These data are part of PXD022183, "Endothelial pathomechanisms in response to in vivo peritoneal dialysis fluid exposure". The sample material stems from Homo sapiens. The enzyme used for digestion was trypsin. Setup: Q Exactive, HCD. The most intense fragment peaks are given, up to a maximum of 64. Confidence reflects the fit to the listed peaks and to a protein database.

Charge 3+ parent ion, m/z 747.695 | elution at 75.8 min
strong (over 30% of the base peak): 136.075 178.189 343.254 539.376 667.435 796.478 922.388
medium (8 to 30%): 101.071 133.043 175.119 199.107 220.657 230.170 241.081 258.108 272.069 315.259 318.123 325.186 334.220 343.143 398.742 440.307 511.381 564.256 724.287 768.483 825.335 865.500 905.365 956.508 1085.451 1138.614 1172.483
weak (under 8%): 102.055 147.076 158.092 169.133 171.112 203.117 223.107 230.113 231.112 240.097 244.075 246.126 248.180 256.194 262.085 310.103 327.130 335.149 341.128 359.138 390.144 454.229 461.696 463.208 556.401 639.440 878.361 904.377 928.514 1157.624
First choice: (+229.16)-LPVQEC(+57.02)LSYPTC(+57.02)TQC(+57.02)R, probability 0.99
PTMs: a TMT 6/10/11-plex tag on the N-terminus, carbamidomethylation on C6, carbamidomethylation on C12 and carbamidomethylation on C15 | Calculated monoisotopic mass: 2240.0591 Da | Bond coverage: 15 of 15 | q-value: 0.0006 | Protein match: Plexin-B2 (PLXNB2, O15031) | Precursor neutral mass: 2240.063 Da | Stretches of unproven order: none
Fragment matches:
* 101.071 = imm. Q
* 102.055 = imm. E
* 133.043 = imm. C(cam)
* 136.075 = imm. Y
* 158.092 = y1-NH3
* 171.112 = internal PT-CO
* 175.119 = y1
* 199.107 = internal PT
* 230.113 = internal TQ
* 230.170 = tag ion
* 240.097 = internal QE-H2O
* 244.075 = internal TC(+57.02)-H2O
* 258.108 = internal QE
* 262.085 = internal TC(+57.02)
* 315.259 = a1
* 318.123 = y2-NH3
* 325.186 = internal PVQ
* 335.149 = y2
* 341.128 = internal PTC(+57.02)-H2O
* 343.254 = b1
* 359.138 = internal PTC(+57.02)
* 390.144 = internal C(+57.02)TQ
* 440.307 = b2
* 454.229 = internal PVQE
* 461.696 = y7^2
* 463.208 = y3
* 511.381 = a3
* 539.376 = b3
* 564.256 = y4
* 639.440 = a4
* 667.435 = b4
* 724.287 = y5
* 768.483 = a5
* 796.478 = b5
* 825.335 = y6
* 904.377 = y7-H2O
* 905.365 = y7-NH3
* 922.388 = y7
* 928.514 = a6
* 956.508 = b6
* 1085.451 = y8
* 1138.614 = b8-H2O
* 1172.483 = y9